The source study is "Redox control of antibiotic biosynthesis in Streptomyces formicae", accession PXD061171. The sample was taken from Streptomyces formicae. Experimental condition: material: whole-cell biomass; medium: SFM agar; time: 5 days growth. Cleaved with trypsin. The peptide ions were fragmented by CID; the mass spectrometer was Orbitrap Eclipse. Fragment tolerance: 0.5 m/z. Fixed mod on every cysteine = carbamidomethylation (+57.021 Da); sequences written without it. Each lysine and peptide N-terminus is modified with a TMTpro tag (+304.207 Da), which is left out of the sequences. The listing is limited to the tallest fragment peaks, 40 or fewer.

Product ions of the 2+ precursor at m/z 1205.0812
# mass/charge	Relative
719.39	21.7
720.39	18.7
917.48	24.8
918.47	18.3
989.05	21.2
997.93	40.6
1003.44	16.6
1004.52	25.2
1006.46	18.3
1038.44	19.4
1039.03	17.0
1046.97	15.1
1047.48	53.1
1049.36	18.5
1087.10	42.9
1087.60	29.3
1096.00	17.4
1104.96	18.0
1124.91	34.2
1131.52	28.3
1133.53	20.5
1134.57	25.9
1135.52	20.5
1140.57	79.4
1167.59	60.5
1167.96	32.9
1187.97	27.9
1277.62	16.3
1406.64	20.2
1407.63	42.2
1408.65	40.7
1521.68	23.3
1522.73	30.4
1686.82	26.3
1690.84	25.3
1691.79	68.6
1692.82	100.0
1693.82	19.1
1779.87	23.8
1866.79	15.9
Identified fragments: 1690.84 -> b12; 1004.52 -> b6; 917.48 -> b5; 719.39 -> y8; 1133.53 -> b7; 1406.64 -> b9; 918.47 -> b5+i; 1003.44 -> y11
Best hit: QYGTYSECINGLSSGAVDAL, 0.90
PTMs: only the fixed ones; Formula: C97[13C]7H162N24[15N]2O37S; Precursor mass error: -0.5 ppm; Matched intensity: 14%; Bond coverage: 5 of 19; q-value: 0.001; Protein match: Glutamate-binding protein of ABC transporter system (KY5_5909c, A0A291QHD0)